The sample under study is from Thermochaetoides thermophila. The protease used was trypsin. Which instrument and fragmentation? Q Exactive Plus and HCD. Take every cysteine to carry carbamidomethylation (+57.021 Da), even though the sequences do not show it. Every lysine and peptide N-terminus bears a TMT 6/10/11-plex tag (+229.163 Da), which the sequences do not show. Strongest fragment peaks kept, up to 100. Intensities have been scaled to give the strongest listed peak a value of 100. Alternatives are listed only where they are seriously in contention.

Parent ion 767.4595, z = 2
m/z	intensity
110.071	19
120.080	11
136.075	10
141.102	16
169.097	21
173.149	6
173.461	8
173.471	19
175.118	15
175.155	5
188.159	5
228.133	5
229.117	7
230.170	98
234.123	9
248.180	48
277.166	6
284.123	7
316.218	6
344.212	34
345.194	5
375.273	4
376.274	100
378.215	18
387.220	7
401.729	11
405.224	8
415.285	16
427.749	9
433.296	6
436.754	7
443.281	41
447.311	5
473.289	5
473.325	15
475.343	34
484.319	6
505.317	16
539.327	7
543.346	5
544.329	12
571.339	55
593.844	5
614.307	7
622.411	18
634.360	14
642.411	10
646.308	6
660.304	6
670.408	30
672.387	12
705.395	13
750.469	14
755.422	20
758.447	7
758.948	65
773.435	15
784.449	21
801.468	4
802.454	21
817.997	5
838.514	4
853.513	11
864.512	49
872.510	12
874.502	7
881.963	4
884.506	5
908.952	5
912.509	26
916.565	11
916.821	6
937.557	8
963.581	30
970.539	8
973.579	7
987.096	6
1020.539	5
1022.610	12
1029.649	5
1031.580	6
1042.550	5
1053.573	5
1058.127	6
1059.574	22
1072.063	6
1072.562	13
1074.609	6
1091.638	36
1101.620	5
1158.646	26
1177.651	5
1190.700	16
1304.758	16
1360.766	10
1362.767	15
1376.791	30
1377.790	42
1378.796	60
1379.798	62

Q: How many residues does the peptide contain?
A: Peptide length = 9 residues.

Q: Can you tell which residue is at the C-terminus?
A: That is lysine (K).

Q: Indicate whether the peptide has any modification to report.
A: No modification to report.

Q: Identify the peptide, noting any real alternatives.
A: NVQVNQFVK, 0.99

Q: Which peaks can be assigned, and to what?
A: {"120.080": "imm F", "228.133": "internal VQ", "230.170": "tag ion", "316.218": "a1", "344.212": "b1", "376.274": "y1", "415.285": "a2", "443.281": "b2", "475.343": "y2", "543.346": "a3", "571.339": "b3", "622.411": "y3", "642.411": "a4", "670.408": "b4", "750.469": "y4", "758.447": "p-H2O++", "758.948": "p-NH3++", "784.449": "b5", "864.512": "y5", "912.509": "b6", "963.581": "y6", "1031.580": "a7", "1042.550": "b7-NH3", "1059.574": "b7", "1074.609": "y7-NH3", "1091.638": "y7", "1158.646": "b8", "1190.700": "y8"}